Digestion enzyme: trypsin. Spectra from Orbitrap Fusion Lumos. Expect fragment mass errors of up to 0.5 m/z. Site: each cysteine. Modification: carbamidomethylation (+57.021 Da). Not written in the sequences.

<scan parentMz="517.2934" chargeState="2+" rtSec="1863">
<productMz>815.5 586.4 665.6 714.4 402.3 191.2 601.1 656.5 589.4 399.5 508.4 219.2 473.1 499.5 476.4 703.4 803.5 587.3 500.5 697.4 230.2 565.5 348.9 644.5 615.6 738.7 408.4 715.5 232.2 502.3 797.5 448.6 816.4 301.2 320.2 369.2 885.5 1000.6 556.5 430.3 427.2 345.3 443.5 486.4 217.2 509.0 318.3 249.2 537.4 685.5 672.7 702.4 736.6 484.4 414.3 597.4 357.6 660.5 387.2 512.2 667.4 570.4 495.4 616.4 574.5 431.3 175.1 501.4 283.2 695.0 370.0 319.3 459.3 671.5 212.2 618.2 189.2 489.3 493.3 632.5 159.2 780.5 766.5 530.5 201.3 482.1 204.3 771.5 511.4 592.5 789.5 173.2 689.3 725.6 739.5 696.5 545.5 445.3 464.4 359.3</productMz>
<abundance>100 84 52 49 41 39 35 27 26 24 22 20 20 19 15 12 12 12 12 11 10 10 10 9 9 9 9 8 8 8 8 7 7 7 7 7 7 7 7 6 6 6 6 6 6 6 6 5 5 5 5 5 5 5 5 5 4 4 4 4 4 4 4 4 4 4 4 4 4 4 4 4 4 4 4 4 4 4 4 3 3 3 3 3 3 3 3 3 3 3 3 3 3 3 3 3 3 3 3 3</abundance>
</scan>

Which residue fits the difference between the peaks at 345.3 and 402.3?
Gap of 57.0 observed, consistent with residue mass 57.0 for glycine (G).

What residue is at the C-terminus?
The residue is arginine (R).

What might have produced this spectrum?
AFTQALGIGR [99%]

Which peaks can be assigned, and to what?
175.1 y1 +R
232.2 y2 +G
345.3 y3 +I
402.3 y4 +G
586.4 y6 +AL
714.4 y7 +Q
815.5 y8 +T
408.4 y8^2+
219.2 b2 +AF
320.2 b3 +T
697.4 y7-NH3
797.5 y8-H2O
399.5 y8-H2O^2+
473.1 y9-H2O^2+
430.3 b4-H2O
502.3 b5-NH3
671.5 b7-H2O
191.2 a2
508.4 parent-H2O^2+
587.3 y6 iso1
715.5 y7 iso1
816.4 y8 iso1

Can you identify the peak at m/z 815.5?
That's y8 at m/z 815.5, in other words the last 8 residues (TQALGIGR), charge 1+.